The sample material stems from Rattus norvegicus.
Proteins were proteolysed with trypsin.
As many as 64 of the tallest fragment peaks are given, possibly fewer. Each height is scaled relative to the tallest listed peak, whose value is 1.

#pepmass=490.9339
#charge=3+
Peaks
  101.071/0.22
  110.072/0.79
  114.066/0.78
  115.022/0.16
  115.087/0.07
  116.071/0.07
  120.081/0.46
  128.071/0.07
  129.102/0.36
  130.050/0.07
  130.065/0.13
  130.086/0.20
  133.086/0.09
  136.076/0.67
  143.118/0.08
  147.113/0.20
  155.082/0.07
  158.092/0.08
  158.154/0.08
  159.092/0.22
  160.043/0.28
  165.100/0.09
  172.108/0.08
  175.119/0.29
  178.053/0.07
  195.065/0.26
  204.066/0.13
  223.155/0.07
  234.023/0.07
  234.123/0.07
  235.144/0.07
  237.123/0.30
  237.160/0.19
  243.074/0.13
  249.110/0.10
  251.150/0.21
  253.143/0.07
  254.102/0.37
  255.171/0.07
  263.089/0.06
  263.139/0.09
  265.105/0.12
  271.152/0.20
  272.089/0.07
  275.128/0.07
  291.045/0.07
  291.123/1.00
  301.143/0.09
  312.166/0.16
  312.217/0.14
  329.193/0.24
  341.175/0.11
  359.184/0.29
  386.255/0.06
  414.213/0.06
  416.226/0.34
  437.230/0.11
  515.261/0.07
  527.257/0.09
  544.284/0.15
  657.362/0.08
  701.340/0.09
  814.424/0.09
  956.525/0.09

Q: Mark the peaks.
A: {"y1": 175.119, "y3": 329.193, "y3(2+)": 165.100, "y4": 416.226, "y5": 544.284, "y6": 657.362, "y8": 956.525, "b4": 515.261, "b5": 701.340, "b6": 814.424, "y1-NH3": 158.092, "y3-NH3": 312.166, "y5-NH3": 527.257, "a2": 237.123, "int. YLH": 414.213, "int. LHW": 437.230, "imm(Q)": 101.071, "imm(H)": 110.072, "imm(Y)": 136.076, "imm(W)": 159.092}

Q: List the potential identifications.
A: TYLHWLLQSPGR (99%)

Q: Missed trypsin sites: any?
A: There are none.

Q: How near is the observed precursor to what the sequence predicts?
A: The mass error is +1.3 ppm, as the calculated m/z is 490.9333.

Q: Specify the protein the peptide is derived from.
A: Ig-like domain-containing protein (A0ABK0KZ09), residues 43 to 54; the same sequence is also encoded elsewhere (other genes: 1).

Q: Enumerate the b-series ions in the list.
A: b4, b5 and b6.